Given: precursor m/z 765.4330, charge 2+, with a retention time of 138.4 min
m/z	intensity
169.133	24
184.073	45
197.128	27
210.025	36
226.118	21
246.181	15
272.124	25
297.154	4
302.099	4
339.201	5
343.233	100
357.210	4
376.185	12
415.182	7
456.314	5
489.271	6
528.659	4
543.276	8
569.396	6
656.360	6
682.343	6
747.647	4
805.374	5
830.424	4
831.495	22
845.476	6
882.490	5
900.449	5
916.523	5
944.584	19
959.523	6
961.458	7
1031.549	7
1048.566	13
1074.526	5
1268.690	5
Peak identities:
| m/z | ion |
|---|---|
| 169.133 | internal-PV-CO |
| 197.128 | internal-PV |
| 246.181 | y2 |
| 272.124 | b2 |
| 302.099 | internal-DAD |
| 343.233 | y3 |
| 357.210 | internal-DKI |
| 376.185 | internal-IFD |
| 456.314 | y4 |
| 489.271 | internal-IFDL |
| 569.396 | y5 |
| 682.343 | b6-NH3 |
| 831.495 | y7 |
| 944.584 | y8 |
| 961.458 | b8 |
| 1074.526 | b9 |
Peptide matches: {"[Carbamyl]-LDADKIFDLLPVK": 0.85}
Chemical formula: C71H116N16O21
Mass error: +0.9 ppm
Matched intensity: 59%
Cleavages seen: 7 of 12
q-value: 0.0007

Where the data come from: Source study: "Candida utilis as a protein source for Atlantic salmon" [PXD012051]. Species of origin: Salmo salar. Sample details: material: blood plasma. Protease used: trypsin. Instrument used: Q Exactive.